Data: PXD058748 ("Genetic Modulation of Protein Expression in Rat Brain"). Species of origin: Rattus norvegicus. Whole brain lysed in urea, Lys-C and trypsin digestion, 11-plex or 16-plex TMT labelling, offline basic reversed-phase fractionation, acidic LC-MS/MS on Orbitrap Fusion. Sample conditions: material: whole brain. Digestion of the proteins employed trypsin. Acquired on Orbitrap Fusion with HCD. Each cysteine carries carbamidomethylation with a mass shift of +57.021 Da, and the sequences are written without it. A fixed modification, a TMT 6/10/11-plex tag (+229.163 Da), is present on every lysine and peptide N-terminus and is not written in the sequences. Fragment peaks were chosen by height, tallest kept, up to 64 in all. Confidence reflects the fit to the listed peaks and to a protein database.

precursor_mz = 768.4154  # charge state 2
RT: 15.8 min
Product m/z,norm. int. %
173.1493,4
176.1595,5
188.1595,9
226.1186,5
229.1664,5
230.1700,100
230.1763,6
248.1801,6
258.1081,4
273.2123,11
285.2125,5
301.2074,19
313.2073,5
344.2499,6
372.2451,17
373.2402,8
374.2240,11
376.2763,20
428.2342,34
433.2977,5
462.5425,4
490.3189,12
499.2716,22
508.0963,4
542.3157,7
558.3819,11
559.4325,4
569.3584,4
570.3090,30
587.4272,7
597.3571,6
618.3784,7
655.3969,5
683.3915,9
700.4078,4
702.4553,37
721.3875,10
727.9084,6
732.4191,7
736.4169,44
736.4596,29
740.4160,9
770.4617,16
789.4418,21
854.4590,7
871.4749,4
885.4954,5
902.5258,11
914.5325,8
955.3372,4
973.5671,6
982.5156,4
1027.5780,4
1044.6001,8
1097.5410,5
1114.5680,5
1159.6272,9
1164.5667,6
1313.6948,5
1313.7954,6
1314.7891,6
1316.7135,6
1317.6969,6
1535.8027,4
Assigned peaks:
m/z 376.2763: y1
m/z 490.3189: y2
m/z 618.3784: y3
m/z 732.4191: y4
m/z 789.4418: y5
m/z 902.5258: y6
m/z 973.5671: y7
m/z 1044.6001: y8
m/z 1159.6272: y9
m/z 885.4954: y6-NH3
m/z 1027.5780: y8-NH3
m/z 428.2342: b2-CH4SO
m/z 499.2716: b3-CH4SO
m/z 570.3090: b4-CH4SO
m/z 683.3915: b5-CH4SO
m/z 740.4160: b6-CH4SO
m/z 854.4590: b7-CH4SO
m/z 982.5156: b8-CH4SO
m/z 736.4169: prec-CH4SO²⁺
m/z 230.1700: intact tag
Top candidate: M(+15.99)DAAIGNQNK
Confidence: almost certain, 99%
Mods: oxidation on M1 | Elemental formula: C58[13C]8H112N16[15N]2O21S | Theoretical neutral mass: 1534.8179 Da | Precursor error: -1.1 ppm | Bonds covered: 9 of 9 | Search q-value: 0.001 | Precursor neutral mass: 1534.816 Da | Residues whose order the peaks leave open: none